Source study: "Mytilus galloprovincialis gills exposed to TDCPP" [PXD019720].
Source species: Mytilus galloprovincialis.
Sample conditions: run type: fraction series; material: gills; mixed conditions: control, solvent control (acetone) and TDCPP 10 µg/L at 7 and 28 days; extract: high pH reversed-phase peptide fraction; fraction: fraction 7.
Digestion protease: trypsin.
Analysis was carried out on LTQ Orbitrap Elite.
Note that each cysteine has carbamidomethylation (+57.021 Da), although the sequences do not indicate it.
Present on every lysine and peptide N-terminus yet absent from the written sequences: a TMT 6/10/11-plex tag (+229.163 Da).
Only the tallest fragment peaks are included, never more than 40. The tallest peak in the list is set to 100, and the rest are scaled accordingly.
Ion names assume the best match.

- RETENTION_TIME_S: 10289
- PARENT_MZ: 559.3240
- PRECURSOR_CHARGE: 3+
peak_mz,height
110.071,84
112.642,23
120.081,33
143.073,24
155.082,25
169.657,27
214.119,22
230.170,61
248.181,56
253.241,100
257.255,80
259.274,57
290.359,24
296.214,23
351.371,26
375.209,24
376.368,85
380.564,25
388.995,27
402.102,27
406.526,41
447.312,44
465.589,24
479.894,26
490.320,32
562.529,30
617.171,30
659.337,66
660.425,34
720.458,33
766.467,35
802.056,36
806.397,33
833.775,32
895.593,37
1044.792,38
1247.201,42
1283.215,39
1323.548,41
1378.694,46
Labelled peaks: [(490.32, "y2"), (660.43, "y4"), (659.34, "b3"), (806.40, "b4"), (120.08, "immonium F"), (230.17, "tag ion")]
Peptide: QWDFIPGINK
Posterior probability: 90%
Modified residues: only the fixed ones
Chemical formula: C74[13C]8H124N16[15N]2O19
Mass error: +0.1 ppm
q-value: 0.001
Protein match: D-arabinono-1,4-lactone oxidase C-terminal domain-containing protein (MGAL_10B079967, A0A8B6GYD2)
Location: 158-167
Taxon: Mytilus galloprovincialis